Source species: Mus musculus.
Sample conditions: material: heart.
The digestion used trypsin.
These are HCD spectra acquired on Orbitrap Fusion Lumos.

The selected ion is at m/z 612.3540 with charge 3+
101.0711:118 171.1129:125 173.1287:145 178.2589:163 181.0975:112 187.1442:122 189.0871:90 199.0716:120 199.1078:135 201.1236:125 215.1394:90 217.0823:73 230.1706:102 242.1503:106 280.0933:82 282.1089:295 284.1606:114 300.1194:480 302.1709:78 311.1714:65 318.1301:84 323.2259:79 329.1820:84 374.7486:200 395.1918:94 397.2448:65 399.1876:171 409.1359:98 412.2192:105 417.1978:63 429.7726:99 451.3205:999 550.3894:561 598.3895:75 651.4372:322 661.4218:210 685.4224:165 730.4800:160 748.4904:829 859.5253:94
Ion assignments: y(1) at 451.3205, y(2) at 550.3894, y(3) at 651.4372, y(4) at 748.4904, y(4)^2+ at 374.7486, b(2) at 217.0823, b(3) at 318.1301, b(4) at 417.1978, y(4)-H2O at 730.4800, y(5)-NH3 at 859.5253, y(5)-H2O^2+ at 429.7726, b(2)-H2O at 199.0716, b(3)-H2O at 300.1194, b(4)-H2O at 399.1876, a(2) at 189.0871, internal PT-CO at 171.1129, internal TV-CO at 173.1287, internal PT-H2O at 181.0975, internal LT-CO at 187.1442, internal PT at 199.1078, internal TV at 201.1236, internal LT at 215.1394, internal LQ at 242.1503, internal TTV-H2O at 284.1606, internal TTV at 302.1709, internal TVQ-H2O at 311.1714, internal TVQ at 329.1820, immonium Q at 101.0711
Interpretation: DTTVQSLTLQPTVK[TMTpro] (high, 99%)
Modifications: a TMTpro tag on K14 | Monoisotopic mass: 1834.0372 Da | Intensity explained: 79% | Cleavages seen: 7 of 13 | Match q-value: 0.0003